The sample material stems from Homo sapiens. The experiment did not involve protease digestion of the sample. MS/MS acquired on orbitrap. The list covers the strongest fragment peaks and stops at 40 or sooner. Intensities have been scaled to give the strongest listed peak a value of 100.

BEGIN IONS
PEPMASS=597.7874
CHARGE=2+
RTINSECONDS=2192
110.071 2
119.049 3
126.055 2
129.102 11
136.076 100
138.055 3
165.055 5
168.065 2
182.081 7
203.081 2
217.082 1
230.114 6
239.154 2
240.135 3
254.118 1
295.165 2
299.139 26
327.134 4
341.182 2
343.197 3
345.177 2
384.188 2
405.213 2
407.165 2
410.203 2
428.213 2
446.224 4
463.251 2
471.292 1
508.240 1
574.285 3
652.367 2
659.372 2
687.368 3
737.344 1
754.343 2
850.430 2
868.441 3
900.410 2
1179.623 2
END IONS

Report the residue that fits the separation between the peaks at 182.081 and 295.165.
Between the peaks lies a gap of 113.084, matching leucine or isoleucine (L/I), for which the residue mass is 113.084.

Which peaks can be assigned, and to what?
136.08: imm. Y
182.08: y(1)
217.08: internal SE
230.11: internal TQ
295.17: y(2)
299.14: a(2)
327.13: b(2)
343.20: internal TQL
345.18: internal SEK
405.21: y(3)-H2O
446.22: internal SEKT
471.29: internal KTQL
508.24: internal YSEK
652.37: y(5)
754.34: b(6)-H2O
850.43: y(7)-H2O
868.44: y(7)
900.41: b(7)

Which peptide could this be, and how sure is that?
YYSEKTQLY (almost certain)

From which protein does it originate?
Peroxisome proliferator-activated receptor gamma (PPARG, P37231), residues 115 to 123.

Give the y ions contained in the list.
y1, y2, y5 and y7.

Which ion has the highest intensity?
The peak at m/z 136.076 is the ion imm. Y, which here means the immonium ion of tyrosine.

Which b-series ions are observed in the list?
b2 and b7.